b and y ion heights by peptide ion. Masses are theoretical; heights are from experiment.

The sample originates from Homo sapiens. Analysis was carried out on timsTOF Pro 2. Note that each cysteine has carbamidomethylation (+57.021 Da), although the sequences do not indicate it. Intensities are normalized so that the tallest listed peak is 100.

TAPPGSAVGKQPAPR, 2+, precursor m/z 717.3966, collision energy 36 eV
568.320 79 y5
753.437 43 y7
923.542 46 y9
1067.596 100 y11
1164.648 59 y12
1261.701 38 y13

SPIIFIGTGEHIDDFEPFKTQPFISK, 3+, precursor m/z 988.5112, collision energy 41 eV
298.176 66 b3
347.229 28 y3
411.260 68 b4
558.329 100 b5
596.840 31 y10^2
661.361 72 y11^2
671.413 36 b6
728.434 16 b7
734.895 14 y12^2
820.456 14 y7
829.482 14 b8
934.957 49 b17^2
948.551 36 y8
974.994 55 y16^2
1039.515 77 y17^2
1072.539 15 b19^2
1118.550 72 y19^2
1147.060 69 y20^2
1152.605 28 b11
1187.092 30 b21^2
1192.672 14 y10
1203.602 66 y21^2
1277.137 82 y22^2
1321.715 15 y11
1333.679 16 y23^2
1365.694 28 b24^2
1390.221 38 y24^2

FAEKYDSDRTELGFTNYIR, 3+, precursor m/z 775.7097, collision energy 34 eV
320.160 28 b5^2
348.155 77 b3
476.250 67 b4
492.269 90 y8^2
607.278 26 b10^2
639.314 12 b5
666.357 26 y5
671.799 12 b11^2
685.365 68 y11^2
728.341 88 b12^2
754.341 26 b6
786.394 51 y13^2
813.425 30 y6
830.386 37 b14^2
843.908 100 y14^2
870.447 59 y7
925.439 46 y15^2
956.400 33 b8
983.531 62 y8
989.487 52 y16^2
1054.008 15 y17^2
1076.005 46 b18^2
1089.527 63 y18^2

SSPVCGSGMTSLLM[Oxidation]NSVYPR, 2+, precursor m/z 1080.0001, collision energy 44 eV
272.172 83 y2
371.193 33 b4
435.235 55 y3
531.223 100 b5
534.303 14 y4
621.336 31 y5
735.378 14 y6
882.414 86 y7
964.386 50 b10
995.498 27 y8
1164.502 13 b12
1195.614 37 y10
1296.662 29 y11
1628.777 44 y15

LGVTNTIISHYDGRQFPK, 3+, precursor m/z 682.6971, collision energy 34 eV
244.166 75 y2
270.181 10 b3
366.711 49 y6^2
371.229 28 b4
391.234 26 y3
424.225 24 y7^2
574.286 60 y9^2
586.320 37 b6
617.802 39 y10^2
674.344 10 y11^2
686.349 10 b13^2
699.404 29 b7
730.886 81 y12^2
732.415 10 y6
781.410 11 y13^2
838.431 64 y14^2
847.442 27 y7
888.955 100 y15^2
967.000 38 y17^2
1010.505 10 y8
1147.564 28 y9
1234.596 42 y10
1347.680 22 y11

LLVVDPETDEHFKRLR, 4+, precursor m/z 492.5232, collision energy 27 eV
326.244 13 b3
360.237 70 y5^2
428.767 29 y6^2
493.288 29 y7^2
540.339 68 b5
550.802 100 y8^2
601.325 89 y9^2
665.847 77 y10^2
714.373 84 y11^2
771.887 52 y12^2
821.421 14 y13^2
1100.596 33 y8
1201.644 30 y9

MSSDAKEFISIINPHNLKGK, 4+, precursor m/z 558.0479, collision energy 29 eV
332.229 33 y3
397.238 65 y7^2
454.259 71 y8^2
510.801 12 y9^2
559.356 100 y5
610.859 86 y11^2
620.271 31 b6
696.415 95 y6
749.313 13 b7
793.468 58 y7
1020.595 33 y9
1220.711 41 y11

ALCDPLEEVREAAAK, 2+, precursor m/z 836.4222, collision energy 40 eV
557.239 100 b5
1115.605 65 y10
1212.658 21 y11
1327.685 44 y12
1383.657 44 b12

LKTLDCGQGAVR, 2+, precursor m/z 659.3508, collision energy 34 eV
242.186 15 b2
343.234 36 b3
345.224 18 y3
402.246 30 y4
571.345 16 b5
587.326 7 y6
747.357 38 y7
862.384 34 y8
916.456 7 b8
975.468 16 y9
1076.515 100 y10
1143.583 44 b11

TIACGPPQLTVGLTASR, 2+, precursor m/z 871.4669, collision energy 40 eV
286.176 59 b3
333.188 80 y3
434.236 80 y4
446.207 50 b4
503.228 14 b5
547.320 67 y5
604.341 66 y6
703.410 100 y7
804.457 40 y8
825.392 16 b8
917.541 50 y9
938.476 14 b9
1039.524 89 b10
1045.600 31 y10
1138.593 29 b11
1142.653 17 y11
1239.706 64 y12
1296.727 79 y13
1409.746 14 b14
1456.758 37 y14
1527.795 33 y15

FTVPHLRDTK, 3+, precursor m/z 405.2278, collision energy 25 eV
248.160 82 y2
249.123 56 b2
363.187 31 y3
385.219 100 y6^2
433.746 89 y7^2
519.289 46 y4
632.373 82 y5
769.432 45 y6
866.484 29 y7

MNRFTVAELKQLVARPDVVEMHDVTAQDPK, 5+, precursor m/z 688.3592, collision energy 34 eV
402.192 28 b3
558.288 80 y5
571.269 46 y10^2
659.336 57 y6
659.850 57 b11^2
749.376 63 b6
820.413 54 b7
879.496 22 b15^2
949.456 28 b8
1010.490 96 y9
1060.544 72 y19^2
1062.540 98 b9
1141.531 83 y10
1149.125 100 b20^2

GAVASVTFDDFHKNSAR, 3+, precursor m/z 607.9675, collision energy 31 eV
447.231 79 y4
545.257 100 y9^2
575.326 67 y5
618.791 19 y10^2
669.315 86 y11^2
712.385 59 y6
718.849 38 y12^2
745.357 78 b14^2
762.365 62 y13^2
974.480 45 y8
1236.576 40 y10
1337.623 17 y11

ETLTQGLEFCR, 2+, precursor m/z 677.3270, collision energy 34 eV
231.098 42 b2
335.150 33 y2
344.182 87 b3
445.229 26 b4
482.218 20 y3
611.261 86 y4
630.309 19 b6
724.345 57 y5
781.366 100 y6
909.425 75 y7
1010.472 34 y8
1123.556 8 y9